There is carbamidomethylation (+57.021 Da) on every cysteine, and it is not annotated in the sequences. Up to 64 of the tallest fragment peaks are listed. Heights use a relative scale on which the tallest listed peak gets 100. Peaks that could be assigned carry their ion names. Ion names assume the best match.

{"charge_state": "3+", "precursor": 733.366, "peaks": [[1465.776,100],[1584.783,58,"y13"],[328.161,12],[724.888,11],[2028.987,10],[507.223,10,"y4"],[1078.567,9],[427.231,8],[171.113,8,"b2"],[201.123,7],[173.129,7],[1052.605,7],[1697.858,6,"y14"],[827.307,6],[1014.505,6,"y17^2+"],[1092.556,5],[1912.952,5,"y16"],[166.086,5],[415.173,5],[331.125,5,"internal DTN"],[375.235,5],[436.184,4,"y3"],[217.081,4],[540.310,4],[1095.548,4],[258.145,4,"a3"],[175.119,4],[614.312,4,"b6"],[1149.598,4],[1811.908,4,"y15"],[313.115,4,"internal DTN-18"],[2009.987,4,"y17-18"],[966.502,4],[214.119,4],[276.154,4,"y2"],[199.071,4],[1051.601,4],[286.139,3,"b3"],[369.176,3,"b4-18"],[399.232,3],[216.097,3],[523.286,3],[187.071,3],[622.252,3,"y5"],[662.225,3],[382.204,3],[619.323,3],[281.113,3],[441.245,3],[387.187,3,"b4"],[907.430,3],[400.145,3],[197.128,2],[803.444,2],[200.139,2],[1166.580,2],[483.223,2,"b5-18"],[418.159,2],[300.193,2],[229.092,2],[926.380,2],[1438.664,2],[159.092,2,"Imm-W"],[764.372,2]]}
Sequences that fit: {"AVDTNIPVVRPEWVDACEK": "99%"}
PTMs: only the fixed ones
Chemical formula: C96H152N26O31S
Monoisotopic mass: 2197.0838 Da
Explained intensity: 33%
Bond coverage: 9 of 18
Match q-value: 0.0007

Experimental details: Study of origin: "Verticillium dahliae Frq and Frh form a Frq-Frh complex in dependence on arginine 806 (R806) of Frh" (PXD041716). Sample origin: Verticillium dahliae JR2. Proteolysis: trypsin. Instrument of acquisition: Q Exactive HF. The peak lists were processed by MaxQuant, which moves fragments of known charge to their 1+ m/z.